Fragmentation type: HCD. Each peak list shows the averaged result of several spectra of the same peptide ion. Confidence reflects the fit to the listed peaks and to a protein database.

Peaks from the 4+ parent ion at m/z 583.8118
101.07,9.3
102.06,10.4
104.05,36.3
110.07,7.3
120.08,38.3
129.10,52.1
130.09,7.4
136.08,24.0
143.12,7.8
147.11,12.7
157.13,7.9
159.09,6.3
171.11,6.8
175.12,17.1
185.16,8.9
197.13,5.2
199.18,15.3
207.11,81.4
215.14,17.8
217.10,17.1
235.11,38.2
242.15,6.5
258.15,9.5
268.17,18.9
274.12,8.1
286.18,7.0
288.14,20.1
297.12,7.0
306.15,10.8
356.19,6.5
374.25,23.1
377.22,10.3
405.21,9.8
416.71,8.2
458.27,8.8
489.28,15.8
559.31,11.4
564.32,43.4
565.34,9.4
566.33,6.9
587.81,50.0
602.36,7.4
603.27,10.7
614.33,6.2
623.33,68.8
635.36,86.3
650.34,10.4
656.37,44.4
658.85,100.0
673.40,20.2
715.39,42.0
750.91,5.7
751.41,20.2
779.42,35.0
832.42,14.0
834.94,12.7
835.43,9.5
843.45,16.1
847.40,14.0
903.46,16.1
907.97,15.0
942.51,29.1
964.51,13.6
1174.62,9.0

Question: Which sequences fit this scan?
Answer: FSAVLEQGAIAAGSDNKAIDKAR, 99%

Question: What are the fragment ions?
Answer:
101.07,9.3 immonium Q
102.06,10.4 immonium E
104.05,36.3 ?
110.07,7.3 ?
120.08,38.3 immonium F
129.10,52.1 ?
130.09,7.4 ?
136.08,24.0 ?
143.12,7.8 internal AV-CO
147.11,12.7 ?
157.13,7.9 ?
159.09,6.3 ?
171.11,6.8 internal AV
175.12,17.1 y1+
185.16,8.9 ?
197.13,5.2 ?
199.18,15.3 ?
207.11,81.4 a2+
215.14,17.8 ?
217.10,17.1 b2-H2O+
235.11,38.2 b2+
242.15,6.5 internal GAI
258.15,9.5 internal SAV
268.17,18.9 ?
274.12,8.1 ?
286.18,7.0 ?
288.14,20.1 b3-H2O+
297.12,7.0 ?
306.15,10.8 b3+
356.19,6.5 ?
374.25,23.1 y3+
377.22,10.3 a4+
405.21,9.8 b4+
416.71,8.2 ?
458.27,8.8 y8++
489.28,15.8 y4+
559.31,11.4 y10++
564.32,43.4 ?
565.34,9.4 ?
566.33,6.9 ?
587.81,50.0 y11++
602.36,7.4 y5+
603.27,10.7 ?
614.33,6.2 y12-H2O++
623.33,68.8 y12++
635.36,86.3 ?
650.34,10.4 y13-NH3++
656.37,44.4 y6-NH3+
658.85,100.0 y13++
673.40,20.2 y6+
715.39,42.0 y14++
750.91,5.7 y15++
751.41,20.2 ?
779.42,35.0 y16++
832.42,14.0 b8+
834.94,12.7 y17-NH3++
835.43,9.5 y17-NH3++ isotope
843.45,16.1 y17++
847.40,14.0 ?
903.46,16.1 b9+
907.97,15.0 y18++
942.51,29.1 ?
964.51,13.6 y19++
1174.62,9.0 y11+

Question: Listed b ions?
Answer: b2, b3, b4, b8 and b9.

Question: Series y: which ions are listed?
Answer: y1, y3, y4, y5, y6, y8, y10, y11, y12, y13, y14, y15, y16, y17, y18 and y19.